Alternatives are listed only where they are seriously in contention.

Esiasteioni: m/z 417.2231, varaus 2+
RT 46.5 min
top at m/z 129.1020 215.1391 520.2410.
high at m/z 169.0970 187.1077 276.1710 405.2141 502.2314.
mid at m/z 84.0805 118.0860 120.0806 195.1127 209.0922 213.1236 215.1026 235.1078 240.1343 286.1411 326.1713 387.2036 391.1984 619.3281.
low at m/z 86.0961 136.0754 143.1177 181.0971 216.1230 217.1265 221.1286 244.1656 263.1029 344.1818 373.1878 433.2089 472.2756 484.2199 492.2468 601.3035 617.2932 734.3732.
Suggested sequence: VDFKEPV
Confidence: 99%
Other candidates: n/a
Error: -1.7 ppm
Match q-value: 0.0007
Taxon: Arabidopsis thaliana
Fragment ions:
* 520.2410 = DFKE internal
* 215.1391 = y2
* 405.2141 = FKE internal
* 187.1077 = a2
* 215.1026 = b2
* 120.0806 = Imm-F
* 118.0860 = y1
* 84.0805 = Imm-K-NH3
* 391.1984 = DFK internal
* 387.2036 = FKE-H2O internal
* 326.1713 = y3-H2O
* 472.2756 = y4
* 344.1818 = y3
* 601.3035 = b5-H2O
* 734.3732 = y6

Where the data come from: In terms of species, the sample is from Arabidopsis thaliana. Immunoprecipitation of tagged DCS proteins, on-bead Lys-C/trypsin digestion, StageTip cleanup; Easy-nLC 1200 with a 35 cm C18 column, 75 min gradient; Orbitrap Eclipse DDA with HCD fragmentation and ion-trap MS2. Sample details: genotype: DCS2 overexpression (YFP tag); treatment: immunoprecipitation bait DCS2 (YFP tag). Protease: trypsin. Fragmented by HCD.